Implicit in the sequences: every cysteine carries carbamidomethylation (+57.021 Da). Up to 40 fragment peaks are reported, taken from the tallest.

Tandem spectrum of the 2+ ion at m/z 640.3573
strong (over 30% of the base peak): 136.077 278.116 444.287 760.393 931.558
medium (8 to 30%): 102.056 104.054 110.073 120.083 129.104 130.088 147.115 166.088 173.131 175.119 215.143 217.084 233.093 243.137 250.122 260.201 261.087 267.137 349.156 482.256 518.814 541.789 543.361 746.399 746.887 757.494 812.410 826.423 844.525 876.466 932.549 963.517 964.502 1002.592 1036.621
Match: YNASSTIVPSLK
ID confidence: 99%
Modified residues: none; Theoretical neutral mass: 1278.6820 Da; Mass error: +14.1 ppm; Bonds covered: 8 of 11; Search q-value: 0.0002; Source protein: Aladin (AAAS, Q9NRG9); Neutral mass: 1278.700 Da; Specificity: one end was not made by the enzyme; Order taken from the database: Y1-N2, T6-I7, P9-S10
Annotated peaks: y1-H2O at 129.10 | y1-NH3 at 130.09 | Y immonium at 136.08 | y1 at 147.12 | internal TI at 215.14 | a2 at 250.12 | y2 at 260.20 | b2 at 278.12 | b3 at 349.16 | y4 at 444.29 | y5 at 543.36 | y7 at 757.49 | y8 at 844.53 | y9 at 931.56 | y10 at 1002.59

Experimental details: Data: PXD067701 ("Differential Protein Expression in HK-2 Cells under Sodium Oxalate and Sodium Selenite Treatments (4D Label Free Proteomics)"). Material from Homo sapiens was analysed. The sample: strain: HK-2; material: cells. The proteins had been digested by trypsin. Acquisition: HCD on Q Exactive.